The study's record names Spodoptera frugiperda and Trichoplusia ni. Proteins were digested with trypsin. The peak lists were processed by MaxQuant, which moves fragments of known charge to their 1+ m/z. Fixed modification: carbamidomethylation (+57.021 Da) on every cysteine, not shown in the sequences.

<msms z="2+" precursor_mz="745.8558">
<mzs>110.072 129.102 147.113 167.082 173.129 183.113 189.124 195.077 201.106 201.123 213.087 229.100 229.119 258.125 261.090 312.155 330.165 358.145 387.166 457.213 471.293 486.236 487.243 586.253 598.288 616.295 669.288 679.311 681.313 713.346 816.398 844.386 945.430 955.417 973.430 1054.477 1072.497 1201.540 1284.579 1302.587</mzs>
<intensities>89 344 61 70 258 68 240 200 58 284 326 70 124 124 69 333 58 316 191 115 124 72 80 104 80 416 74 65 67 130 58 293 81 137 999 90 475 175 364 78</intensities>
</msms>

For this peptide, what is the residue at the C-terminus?
The residue is alanine (A).

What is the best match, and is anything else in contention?
KTGAEEPMEVETVA
Chance of being right: 99%

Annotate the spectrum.
* 173.13 = internal TV-28
* 183.11 = internal TV-18
* 189.12 = y2
* 201.11 = internal PM-28
* 201.12 = internal TV
* 229.10 = internal PM
* 229.12 = internal EV
* 261.09 = internal ME
* 312.16 = internal VET-18
* 330.17 = internal VET
* 358.15 = internal EPM
* 457.21 = internal PMEV
* 586.25 = internal PMEVE
* 598.29 = b6-18
* 616.30 = b6
* 713.35 = b7
* 844.39 = b8
* 945.43 = a9
* 955.42 = b9-18
* 973.43 = b9
* 1072.50 = b10
* 1201.54 = b11
* 1284.58 = b12-18
* 1302.59 = b12

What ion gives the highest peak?
The peak at m/z 973.430 is assigned to b9, which represents the first 9 residues (KTGAEEPME), charge 1+.

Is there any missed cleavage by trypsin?
No cut occurred after K1, so the count is 1.